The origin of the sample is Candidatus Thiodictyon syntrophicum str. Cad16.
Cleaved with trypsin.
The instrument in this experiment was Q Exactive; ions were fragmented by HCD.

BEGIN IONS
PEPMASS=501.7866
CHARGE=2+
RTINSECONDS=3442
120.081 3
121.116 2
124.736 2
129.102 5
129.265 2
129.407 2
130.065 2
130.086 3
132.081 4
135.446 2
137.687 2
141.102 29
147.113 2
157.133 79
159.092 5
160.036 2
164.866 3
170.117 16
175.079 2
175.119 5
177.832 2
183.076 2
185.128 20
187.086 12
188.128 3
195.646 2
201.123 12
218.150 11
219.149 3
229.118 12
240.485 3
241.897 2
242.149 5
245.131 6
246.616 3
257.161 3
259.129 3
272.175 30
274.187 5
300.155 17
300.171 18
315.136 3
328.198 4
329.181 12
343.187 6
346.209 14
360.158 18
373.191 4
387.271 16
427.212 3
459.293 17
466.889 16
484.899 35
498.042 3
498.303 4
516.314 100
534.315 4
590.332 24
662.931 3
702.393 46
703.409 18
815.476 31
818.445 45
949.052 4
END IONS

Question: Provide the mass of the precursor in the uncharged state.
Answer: The neutral mass is 1001.559 Da, from (m/z − 1.00728) × 2.

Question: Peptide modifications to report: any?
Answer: No, none to report.

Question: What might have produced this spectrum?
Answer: ALDLMLQAK (confidence 0.99)

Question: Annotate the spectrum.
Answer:
129.102  y(1)-H2O
130.086  y(1)-NH3
147.113  y(1)
157.133  a(2)
185.128  b(2)
201.123  y(2)-NH3
218.150  y(2)
300.155  b(3)
328.198  y(3)-H2O
329.181  y(3)-NH3
346.209  y(3)
360.158  internal-DLM
373.191  internal-MLQ
459.293  y(4)
590.332  y(5)
818.445  y(7)